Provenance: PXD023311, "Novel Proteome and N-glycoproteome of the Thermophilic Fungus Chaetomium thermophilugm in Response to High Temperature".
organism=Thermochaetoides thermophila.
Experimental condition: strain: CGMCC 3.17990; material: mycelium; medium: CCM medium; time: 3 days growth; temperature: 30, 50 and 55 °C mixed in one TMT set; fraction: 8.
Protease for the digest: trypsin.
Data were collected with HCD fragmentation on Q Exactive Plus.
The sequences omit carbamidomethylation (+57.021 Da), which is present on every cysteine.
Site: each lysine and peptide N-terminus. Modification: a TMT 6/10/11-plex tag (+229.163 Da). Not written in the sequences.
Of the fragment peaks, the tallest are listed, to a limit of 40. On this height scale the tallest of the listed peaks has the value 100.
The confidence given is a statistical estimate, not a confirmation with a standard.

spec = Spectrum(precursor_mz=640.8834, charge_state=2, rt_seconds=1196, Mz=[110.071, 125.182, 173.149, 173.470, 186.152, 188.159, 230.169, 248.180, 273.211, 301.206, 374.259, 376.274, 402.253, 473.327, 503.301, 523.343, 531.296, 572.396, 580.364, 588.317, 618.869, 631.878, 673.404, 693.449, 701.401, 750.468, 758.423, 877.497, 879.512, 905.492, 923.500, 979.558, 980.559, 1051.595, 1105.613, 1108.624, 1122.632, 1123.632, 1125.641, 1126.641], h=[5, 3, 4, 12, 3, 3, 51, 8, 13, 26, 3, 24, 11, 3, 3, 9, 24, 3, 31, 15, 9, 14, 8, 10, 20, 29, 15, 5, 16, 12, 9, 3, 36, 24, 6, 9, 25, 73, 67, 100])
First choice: ATEGLGFK 99%
Mods: only the fixed ones | Elemental formula: C53[13C]8H99N11[15N]2O16 | Calculated monoisotopic mass: 1279.7542 Da | Mass error: -1.5 ppm | Matched intensity: 51% | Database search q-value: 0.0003 | Source protein: NADH-cytochrome b5 reductase (CTHT_0022690, G0S4G1)
Ion assignments: [(230.17, "tag ion"), (273.21, "a1"), (301.21, "b1"), (374.26, "a2"), (376.27, "y1"), (402.25, "b2"), (503.30, "a3"), (523.34, "y2"), (531.30, "b3"), (580.36, "y3"), (588.32, "b4"), (631.88, "precursor-H2O++"), (673.40, "a5"), (693.45, "y4"), (701.40, "b5"), (750.47, "y5"), (758.42, "b6"), (877.50, "a7"), (879.51, "y6"), (905.49, "b7"), (980.56, "y7")]